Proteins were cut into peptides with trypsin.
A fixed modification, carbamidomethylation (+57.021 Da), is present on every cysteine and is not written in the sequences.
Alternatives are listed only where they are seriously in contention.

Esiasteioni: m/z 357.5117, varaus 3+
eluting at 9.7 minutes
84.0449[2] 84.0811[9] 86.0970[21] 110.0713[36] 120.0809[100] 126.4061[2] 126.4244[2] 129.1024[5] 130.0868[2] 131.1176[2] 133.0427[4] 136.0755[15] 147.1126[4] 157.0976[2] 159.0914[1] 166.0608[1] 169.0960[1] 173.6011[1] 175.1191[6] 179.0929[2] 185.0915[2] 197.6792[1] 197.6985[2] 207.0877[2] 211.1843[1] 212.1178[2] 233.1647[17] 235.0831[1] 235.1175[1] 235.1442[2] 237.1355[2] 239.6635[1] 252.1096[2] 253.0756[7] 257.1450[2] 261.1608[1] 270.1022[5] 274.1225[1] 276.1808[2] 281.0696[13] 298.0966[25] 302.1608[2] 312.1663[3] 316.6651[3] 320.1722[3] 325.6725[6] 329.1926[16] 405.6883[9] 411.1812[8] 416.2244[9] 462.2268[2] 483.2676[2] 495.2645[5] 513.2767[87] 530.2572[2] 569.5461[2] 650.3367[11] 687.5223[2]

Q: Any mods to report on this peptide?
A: Nope.

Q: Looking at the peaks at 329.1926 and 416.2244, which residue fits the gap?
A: Taking the difference yields 87.0318, in agreement with serine (S), residue mass 87.0320.

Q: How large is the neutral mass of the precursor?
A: (m/z − 1.00728) × 3 = 1069.513 Da.

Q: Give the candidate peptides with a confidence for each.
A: {"FLCHPSPGR": 0.99}

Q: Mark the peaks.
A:
- 86.0970: imm L/I
- 110.0713: imm H
- 120.0809: imm F
- 133.0427: imm C(cam)
- 157.0976: internal-PS-28
- 175.1191: y(1)
- 185.0915: internal-PS
- 233.1647: a(2)
- 235.1175: internal-HP
- 257.1450: y(5)^2
- 261.1608: b(2)
- 270.1022: internal-CH-28
- 274.1225: internal-LC
- 298.0966: internal-CH
- 312.1663: y(3)-17
- 316.6651: y(6)-18^2
- 325.6725: y(6)^2
- 329.1926: y(3)
- 405.6883: y(7)^2
- 411.1812: internal-LCH
- 416.2244: y(4)
- 462.2268: y(8)^2
- 495.2645: y(5)-18
- 513.2767: y(5)
- 650.3367: y(6)